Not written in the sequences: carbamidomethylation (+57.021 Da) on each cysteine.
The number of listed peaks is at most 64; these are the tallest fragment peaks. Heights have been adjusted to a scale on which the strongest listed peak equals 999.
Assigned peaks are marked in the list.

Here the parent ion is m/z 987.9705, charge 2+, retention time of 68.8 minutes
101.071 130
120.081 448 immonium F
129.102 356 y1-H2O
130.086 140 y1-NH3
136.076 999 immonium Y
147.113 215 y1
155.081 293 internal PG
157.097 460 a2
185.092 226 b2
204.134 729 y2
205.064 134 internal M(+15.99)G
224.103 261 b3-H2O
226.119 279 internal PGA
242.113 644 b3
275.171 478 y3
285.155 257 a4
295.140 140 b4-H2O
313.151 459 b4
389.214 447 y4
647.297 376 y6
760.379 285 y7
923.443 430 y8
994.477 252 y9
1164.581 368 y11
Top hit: SPGAM(+15.99)GFFGLAYLEENAGK 0.99
Mods: oxidation on M5
Elemental formula: C89H131N21O28S
Calculated monoisotopic mass: 1973.9193 Da
Intensity explained: 99%
Cleavages seen: 12 of 18
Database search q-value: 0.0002
Protein: Phosphate-binding protein (Synpcc7942_2444, Q31KE5)
Taxon: Synechococcus elongatus

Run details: The specimen is from Synechococcus elongatus PCC 7942 = FACHB-805. Conditions of this sample: strain: PCC 7942; material: isolated thylakoid membranes; genotype: wild type; medium: BG11; treatment: growth light (40 µmol photons m-2 s-1); time: 14 days. The digesting enzyme was trypsin. For these measurements the instrument was Q Exactive.